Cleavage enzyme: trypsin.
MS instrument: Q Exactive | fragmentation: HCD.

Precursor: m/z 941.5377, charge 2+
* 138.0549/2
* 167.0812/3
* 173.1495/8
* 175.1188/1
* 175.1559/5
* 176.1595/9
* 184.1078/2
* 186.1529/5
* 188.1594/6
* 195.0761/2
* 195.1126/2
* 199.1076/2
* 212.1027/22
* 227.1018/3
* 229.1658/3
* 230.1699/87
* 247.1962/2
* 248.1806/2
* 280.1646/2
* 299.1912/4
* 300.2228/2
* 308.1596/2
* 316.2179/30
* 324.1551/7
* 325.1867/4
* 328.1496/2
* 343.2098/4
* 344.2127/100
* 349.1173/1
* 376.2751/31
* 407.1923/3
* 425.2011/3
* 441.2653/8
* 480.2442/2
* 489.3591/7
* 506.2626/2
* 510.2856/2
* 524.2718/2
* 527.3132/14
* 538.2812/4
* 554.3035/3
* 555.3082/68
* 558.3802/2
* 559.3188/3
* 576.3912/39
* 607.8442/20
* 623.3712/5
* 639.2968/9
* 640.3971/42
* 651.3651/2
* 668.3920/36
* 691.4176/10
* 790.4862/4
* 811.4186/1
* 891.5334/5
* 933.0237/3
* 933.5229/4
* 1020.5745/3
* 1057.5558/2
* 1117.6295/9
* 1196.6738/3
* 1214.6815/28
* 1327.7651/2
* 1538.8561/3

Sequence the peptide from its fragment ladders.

With m/z 941.5377 and charge 2+, the precursor has a neutral mass of 1881.061 Da.

y series, C-terminal residue first, counted from water plus a proton (19.018):
y1 376.2751: +357.2573 = K(+229.16)
y2 489.3591: +113.0840 = L/I
y3 576.3912: +87.0321 = S
y4 691.4176: +115.0264 = D
y5 790.4862: +99.0686 = V
y6 891.5334: +101.0472 = T
y7 1020.5745: +129.0411 = E
y8 1117.6295: +97.0550 = P
y9 1214.6815: +97.0520 = P
y10 1327.7651: +113.0836 = L/I
y12 1538.8561: +211.0910 = a gap consistent with N + P
Step from the last y ion to MH+: 343.21 = N with the terminal +229.16

b ions, from the N-terminus, starting at a proton (1.007):
b1 344.2127: +343.2054 = N with the terminal +229.16
b2 441.2653: +97.0526 = P
b3 555.3082: +114.0429 = N
b4 668.3920: +113.0838 = L/I

It matches (+229.16)-NPNLPPETVDSLK(+229.16), which is 1881.061 Da by calculation. The ladders do not distinguish L from I.

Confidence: very high
Peak annotations:
int. PN-CO: 184.1078
int. PP: 195.1126
int. PE-CO: 199.1076
int. PN: 212.1027
int. PE: 227.1018
intact tag: 230.1699
a1+: 316.2179
int. PPE: 324.1551
int. PNL: 325.1867
int. PET: 328.1496
b1+: 344.2127
y1+: 376.2751
int. PPET: 425.2011
b2+: 441.2653
y2+: 489.3591
int. PPETV: 524.2718
a3+: 527.3132
b3-NH3+: 538.2812
b3+: 555.3082
y3-H2O+: 558.3802
y8++: 559.3188
y3+: 576.3912
y9++: 607.8442
int. PPETVD: 639.2968
a4+: 640.3971
b4-NH3+: 651.3651
b4+: 668.3920
y4+: 691.4176
y5+: 790.4862
y6+: 891.5334
precursor-NH3++: 933.0237
precursor-NH3++ 13C: 933.5229
y7+: 1020.5745
y8+: 1117.6295
y9-H2O+: 1196.6738
y9+: 1214.6815
y10+: 1327.7651
y12+: 1538.8561